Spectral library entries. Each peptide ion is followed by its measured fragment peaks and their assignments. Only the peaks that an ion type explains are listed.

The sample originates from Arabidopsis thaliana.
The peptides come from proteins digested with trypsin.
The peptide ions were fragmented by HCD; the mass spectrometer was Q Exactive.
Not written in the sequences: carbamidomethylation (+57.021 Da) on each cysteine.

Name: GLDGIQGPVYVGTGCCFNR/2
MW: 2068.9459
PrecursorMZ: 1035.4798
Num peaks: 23
143.118 377 a2
169.133 84 int. PV-CO
171.112 270 b2
175.119 84 y1
197.128 47 int. PV
258.146 66 a3
286.140 191 b3
299.170 54 int. GIQ
343.160 374 b4
360.191 85 int. PVY
428.250 420 a5
456.244 83 b5
813.318 83 y6
914.358 89 y7
954.359 67 y8-NH3
971.381 999 y8
1070.449 425 y9
1233.514 599 y10
1332.580 55 y11
1429.631 552 y12
1486.654 919 y13
1597.684 187 y14-NH3
1614.703 334 y14
Match probability: 99%